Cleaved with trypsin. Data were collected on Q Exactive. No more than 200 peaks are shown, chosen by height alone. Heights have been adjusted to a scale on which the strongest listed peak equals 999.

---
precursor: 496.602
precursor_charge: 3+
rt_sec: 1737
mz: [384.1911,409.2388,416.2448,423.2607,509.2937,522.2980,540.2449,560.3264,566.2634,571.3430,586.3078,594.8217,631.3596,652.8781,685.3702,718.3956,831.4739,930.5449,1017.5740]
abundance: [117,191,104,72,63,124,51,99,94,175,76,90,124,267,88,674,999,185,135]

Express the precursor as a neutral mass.
The calculation (m/z − 1.00728) × 3 returns 1486.784 Da.

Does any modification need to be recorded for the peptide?
No, none to report.

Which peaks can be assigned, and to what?
y7++ = 416.2448 | y3+ = 423.2607 | y9++ = 509.2937 | b6-H2O+ = 540.2449 | y4+ = 560.3264 | y11-NH3++ = 586.3078 | y11++ = 594.8217 | y5+ = 631.3596 | y6+ = 718.3956 | y7+ = 831.4739 | y8+ = 930.5449 | y9+ = 1017.5740

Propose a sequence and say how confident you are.
EVAGNSVISAHLYK [0.99]

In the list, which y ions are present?
y3, y4, y5, y6, y7, y8, y9 and y11.

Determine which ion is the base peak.
The ion at m/z 831.4739 is y7+, corresponding to the last 7 residues (ISAHLYK), charge 1+.

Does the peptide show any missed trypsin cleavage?
Missed cleavages: none.

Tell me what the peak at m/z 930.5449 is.
m/z 930.5449 = y8+; the last 8 residues (VISAHLYK), charge 1+.